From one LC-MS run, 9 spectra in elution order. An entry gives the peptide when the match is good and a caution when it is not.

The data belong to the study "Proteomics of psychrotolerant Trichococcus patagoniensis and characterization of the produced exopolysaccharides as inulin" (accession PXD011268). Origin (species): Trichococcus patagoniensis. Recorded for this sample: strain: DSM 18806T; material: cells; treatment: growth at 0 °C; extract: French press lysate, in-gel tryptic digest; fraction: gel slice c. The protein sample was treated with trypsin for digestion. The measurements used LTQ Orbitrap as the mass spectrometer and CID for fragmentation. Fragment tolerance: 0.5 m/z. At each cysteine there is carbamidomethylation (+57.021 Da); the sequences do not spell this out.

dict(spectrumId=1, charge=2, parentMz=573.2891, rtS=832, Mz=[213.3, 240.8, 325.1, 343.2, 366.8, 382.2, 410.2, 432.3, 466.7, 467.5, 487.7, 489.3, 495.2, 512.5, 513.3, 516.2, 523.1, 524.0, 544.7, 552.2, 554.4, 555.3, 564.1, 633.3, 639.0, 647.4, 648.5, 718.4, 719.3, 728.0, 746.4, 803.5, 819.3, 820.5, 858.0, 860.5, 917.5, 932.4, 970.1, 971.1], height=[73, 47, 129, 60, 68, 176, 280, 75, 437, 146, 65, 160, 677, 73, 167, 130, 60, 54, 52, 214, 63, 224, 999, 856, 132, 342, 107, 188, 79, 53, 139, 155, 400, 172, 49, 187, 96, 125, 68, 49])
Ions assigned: nothing assigned
Plausible peptides: unknown

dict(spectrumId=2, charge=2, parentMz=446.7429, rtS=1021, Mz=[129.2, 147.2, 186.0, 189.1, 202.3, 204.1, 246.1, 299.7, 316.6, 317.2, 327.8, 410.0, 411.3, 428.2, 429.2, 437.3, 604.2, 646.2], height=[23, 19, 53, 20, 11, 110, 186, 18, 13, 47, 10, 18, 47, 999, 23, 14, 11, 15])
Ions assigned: nothing assigned
Plausible peptides: unknown

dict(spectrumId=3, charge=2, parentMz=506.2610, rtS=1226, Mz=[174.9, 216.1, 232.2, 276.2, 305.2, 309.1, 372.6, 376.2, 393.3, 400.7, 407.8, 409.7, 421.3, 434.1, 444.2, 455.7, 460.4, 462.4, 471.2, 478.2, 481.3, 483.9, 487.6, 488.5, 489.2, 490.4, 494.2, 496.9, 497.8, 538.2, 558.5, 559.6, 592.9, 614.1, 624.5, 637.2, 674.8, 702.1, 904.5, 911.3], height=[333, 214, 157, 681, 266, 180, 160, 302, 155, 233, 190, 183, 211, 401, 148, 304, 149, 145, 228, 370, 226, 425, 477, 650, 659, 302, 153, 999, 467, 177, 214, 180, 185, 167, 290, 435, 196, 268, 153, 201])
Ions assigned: nothing assigned
Plausible peptides: unknown

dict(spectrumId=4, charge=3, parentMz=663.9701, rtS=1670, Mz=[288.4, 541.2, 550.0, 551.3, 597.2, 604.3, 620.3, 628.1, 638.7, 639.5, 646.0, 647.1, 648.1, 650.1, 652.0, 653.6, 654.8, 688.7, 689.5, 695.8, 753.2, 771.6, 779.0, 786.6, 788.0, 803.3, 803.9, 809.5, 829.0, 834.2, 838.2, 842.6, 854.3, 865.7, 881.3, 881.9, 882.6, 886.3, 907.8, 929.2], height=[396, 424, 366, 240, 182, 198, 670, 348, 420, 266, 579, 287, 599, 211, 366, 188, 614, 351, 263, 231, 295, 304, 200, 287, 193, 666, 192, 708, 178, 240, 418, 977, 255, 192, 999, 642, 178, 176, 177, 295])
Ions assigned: nothing assigned
Plausible peptides: unidentified

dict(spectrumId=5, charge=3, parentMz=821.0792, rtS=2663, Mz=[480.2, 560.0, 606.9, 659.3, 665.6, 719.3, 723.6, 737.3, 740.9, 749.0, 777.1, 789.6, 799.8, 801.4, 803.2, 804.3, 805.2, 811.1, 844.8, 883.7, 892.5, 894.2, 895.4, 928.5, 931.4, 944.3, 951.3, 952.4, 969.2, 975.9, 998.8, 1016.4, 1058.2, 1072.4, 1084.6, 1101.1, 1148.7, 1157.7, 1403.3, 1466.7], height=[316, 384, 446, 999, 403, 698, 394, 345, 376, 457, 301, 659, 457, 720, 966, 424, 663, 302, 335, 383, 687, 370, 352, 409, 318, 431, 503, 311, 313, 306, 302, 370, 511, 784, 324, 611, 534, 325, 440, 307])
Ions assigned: nothing assigned
Plausible peptides: none found

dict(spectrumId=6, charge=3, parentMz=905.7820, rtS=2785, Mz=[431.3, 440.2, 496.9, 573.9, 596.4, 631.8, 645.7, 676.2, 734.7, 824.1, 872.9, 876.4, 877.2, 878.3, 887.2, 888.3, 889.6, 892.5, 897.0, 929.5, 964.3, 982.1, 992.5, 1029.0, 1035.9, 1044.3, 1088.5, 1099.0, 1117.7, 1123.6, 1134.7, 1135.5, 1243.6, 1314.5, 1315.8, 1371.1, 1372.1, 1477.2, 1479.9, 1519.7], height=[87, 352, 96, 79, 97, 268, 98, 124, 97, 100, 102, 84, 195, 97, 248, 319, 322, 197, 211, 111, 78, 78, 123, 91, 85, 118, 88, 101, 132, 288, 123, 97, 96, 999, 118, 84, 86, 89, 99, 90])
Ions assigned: nothing assigned
Plausible peptides: unknown

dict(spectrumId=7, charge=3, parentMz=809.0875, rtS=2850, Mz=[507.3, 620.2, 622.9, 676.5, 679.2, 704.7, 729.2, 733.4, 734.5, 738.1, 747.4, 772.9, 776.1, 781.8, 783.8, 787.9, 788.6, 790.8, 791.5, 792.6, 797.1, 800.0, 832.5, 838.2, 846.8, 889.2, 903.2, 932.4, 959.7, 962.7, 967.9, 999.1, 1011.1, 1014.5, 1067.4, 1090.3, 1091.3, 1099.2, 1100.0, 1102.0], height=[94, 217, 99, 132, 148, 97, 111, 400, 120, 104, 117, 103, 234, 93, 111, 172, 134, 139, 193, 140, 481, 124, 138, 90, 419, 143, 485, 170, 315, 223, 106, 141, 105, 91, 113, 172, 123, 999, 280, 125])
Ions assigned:
ion	m/z
y8 or b17++	903.2
b15++	797.1
b16++	846.8
y6	733.4
b18++	959.7
y5	620.2
y7	832.5
y6 isotope	734.5
b13++	704.7
y4	507.3
Plausible peptides:
* GMVDAAFLAQM[Oxidation]KENAVLLNFAR | 55%
* GM[Oxidation]VDAAFLAQMKENAVLLNFAR | 35%
Localization is not certain.
Protein match: D-3-phosphoglycerate dehydrogenase (C8U37_105167, A0A2T5IN82) | Protein positions: 207-228

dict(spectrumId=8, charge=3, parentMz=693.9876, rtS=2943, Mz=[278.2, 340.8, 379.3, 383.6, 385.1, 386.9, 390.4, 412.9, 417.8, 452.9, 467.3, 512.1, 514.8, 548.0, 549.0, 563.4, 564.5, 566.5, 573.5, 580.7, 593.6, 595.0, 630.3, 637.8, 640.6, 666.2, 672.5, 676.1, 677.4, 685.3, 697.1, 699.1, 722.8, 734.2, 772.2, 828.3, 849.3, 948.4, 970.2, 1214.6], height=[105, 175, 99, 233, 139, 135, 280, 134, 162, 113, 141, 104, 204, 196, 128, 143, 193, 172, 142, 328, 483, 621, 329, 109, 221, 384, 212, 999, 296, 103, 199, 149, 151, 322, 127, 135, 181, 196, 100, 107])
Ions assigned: nothing assigned
Plausible peptides: unassigned

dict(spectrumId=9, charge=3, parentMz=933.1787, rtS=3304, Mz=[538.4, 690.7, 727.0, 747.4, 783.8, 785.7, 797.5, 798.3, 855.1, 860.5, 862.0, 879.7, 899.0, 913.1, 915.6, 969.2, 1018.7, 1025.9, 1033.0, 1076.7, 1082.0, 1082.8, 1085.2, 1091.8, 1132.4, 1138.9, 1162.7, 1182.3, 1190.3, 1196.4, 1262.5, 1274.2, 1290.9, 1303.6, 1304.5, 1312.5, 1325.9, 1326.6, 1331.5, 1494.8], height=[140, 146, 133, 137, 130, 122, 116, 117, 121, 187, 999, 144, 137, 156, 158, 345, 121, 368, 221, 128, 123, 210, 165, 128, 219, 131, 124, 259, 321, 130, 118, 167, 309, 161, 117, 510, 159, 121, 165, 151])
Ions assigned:
ion	m/z
y23+++	862.0
b18++	1025.9
b17++	969.2
b23++	1290.9
b19++	1082.8
y8	860.5
b16++	913.1
y7	747.4
b14++	783.8
b24++	1326.6
b22++	1262.5
Plausible peptides:
* TIIENVAKEPEIIDVCILLNNMGAK | 75%